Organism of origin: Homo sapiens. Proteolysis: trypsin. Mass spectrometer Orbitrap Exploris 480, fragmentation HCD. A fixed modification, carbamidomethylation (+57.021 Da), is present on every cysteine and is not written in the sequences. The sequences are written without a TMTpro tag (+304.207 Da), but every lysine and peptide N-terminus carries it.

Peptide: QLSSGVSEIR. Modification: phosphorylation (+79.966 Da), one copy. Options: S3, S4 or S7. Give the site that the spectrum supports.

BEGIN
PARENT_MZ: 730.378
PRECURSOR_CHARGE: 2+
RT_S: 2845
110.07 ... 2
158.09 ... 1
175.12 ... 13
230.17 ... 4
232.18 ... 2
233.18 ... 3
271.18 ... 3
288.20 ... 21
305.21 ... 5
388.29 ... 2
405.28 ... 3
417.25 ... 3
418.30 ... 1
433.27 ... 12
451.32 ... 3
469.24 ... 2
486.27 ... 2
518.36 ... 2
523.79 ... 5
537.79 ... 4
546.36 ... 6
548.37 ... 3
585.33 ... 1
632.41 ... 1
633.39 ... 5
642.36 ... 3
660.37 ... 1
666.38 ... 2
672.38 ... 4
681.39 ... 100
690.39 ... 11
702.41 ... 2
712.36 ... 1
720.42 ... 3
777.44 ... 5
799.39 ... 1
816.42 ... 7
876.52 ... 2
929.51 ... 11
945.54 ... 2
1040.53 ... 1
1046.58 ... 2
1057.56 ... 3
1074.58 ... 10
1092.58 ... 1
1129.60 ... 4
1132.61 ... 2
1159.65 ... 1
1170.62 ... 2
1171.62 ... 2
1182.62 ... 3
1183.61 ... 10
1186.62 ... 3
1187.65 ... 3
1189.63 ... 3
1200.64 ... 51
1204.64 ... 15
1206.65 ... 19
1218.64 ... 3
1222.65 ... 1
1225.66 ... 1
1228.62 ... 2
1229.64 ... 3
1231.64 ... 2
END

The modification resides on S7; written in full, QLSSGVS[+79.9663]EIR. S7 fits b4 at 720.42, b5 at 777.44 and b6 at 876.52; the alternative, S4, fails to. What is seen for b3 at 633.39, b4 at 720.42 and b5 at 777.44 fits S7 and does not fit S3.

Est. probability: 99%
Fragment annotation: 681.39 (parent-H3PO4^2+), 288.20 (y2), 175.12 (y1), 433.27 (b1), 929.51 (y9-H3PO4), 1074.58 (b8-H3PO4), 816.42 (y8-H3PO4), 546.36 (b2), 777.44 (b5), 633.39 (b3), 305.21 (cleaved tag), 720.42 (b4), 417.25 (y3), 405.28 (a1), 271.18 (y2-NH3), 642.36 (y6-H3PO4), 876.52 (b6), 486.27 (y4-H3PO4), 945.54 (b7-H3PO4), 518.36 (a2), 702.41 (b4-H2O), 158.09 (y1-NH3), 585.33 (y5-H3PO4)